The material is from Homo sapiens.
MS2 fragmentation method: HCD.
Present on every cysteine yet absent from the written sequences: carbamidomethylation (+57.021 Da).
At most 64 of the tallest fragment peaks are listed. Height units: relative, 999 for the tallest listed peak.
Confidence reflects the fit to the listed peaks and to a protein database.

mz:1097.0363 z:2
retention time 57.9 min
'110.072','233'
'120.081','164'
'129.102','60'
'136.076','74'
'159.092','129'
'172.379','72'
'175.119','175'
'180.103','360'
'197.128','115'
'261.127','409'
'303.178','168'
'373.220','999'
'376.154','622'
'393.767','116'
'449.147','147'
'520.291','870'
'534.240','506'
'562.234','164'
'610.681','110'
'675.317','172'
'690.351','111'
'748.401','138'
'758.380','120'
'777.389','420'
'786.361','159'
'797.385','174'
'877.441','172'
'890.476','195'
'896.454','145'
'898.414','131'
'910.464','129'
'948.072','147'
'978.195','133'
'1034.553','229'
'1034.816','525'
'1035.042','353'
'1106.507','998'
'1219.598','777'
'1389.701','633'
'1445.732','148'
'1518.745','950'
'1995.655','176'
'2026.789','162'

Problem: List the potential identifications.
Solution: LM(ox)DWIEGLINDEEVFPTR
Match probability: 99%
Close rivals: none found

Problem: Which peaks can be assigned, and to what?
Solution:
| m/z | ion |
|---|---|
| 373.22 | y3 |
| 1106.51 | y9 |
| 1518.75 | y13 |
| 520.29 | y4 |
| 1219.60 | y10 |
| 1389.70 | y12 |
| 376.15 | b3 |
| 534.24 | a4 |
| 261.13 | b2 |
| 175.12 | y1 |
| 797.39 | b7-64 |
| 877.44 | y7 |
| 675.32 | b5 |
| 562.23 | b4 |
| 120.08 | immonium F |
| 449.15 | internal-M(ox)DW |
| 748.40 | y6 |
| 159.09 | immonium W |
| 910.46 | b8-64 |
| 197.13 | b2-64 |

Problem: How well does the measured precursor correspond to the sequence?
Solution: The deviation from the calculated m/z of 1097.0303 is +5.5 ppm.

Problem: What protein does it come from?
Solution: MOB kinase activator 3C (MOB3C, Q70IA8), residues 121 to 138.

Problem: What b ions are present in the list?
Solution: b2, b3, b4 and b5.

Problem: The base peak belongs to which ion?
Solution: The signal at m/z 373.220 is annotated y3: the last 3 residues (PTR), charge 1+.